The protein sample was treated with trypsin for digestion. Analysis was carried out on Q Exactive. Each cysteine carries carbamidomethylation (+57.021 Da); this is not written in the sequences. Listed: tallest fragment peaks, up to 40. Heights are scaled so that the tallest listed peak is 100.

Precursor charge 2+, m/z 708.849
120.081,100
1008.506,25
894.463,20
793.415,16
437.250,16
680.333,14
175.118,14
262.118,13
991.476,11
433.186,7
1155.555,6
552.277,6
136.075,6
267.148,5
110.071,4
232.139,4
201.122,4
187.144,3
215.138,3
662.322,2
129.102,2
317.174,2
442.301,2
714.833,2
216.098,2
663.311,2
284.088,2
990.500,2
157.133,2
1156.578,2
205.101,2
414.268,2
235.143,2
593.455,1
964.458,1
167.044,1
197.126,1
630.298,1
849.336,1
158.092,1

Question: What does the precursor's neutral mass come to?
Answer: First m/z − 1.00728, then × 2: 1415.683 Da.

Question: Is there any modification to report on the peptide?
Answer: The answer is no.

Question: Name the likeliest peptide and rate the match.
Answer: GGFFNTIQDYVR
Confidence: 0.99

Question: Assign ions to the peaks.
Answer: {"imm. F": 120.081, "y8": 1008.506, "y7": 894.463, "y6": 793.415, "y3": 437.250, "y5": 680.333, "y1": 175.118, "b3": 262.118, "y8-NH3": 991.476, "y4": 552.277, "imm. Y": 136.075, "internal TI-CO": 187.144, "internal TI": 215.138, "y5-H2O": 662.322, "internal NT": 216.098, "y5-NH3": 663.311, "y8-H2O": 990.500, "internal TI-H2O": 197.126, "y1-NH3": 158.092}

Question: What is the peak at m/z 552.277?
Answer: Identity of m/z 552.277: y4 - the last 4 residues (DYVR), charge 1+.

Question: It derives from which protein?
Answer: ABC transporter domain-containing protein (HMPREF9195_01698, A0AA87NQH4, Treponema medium), residues 17 to 28.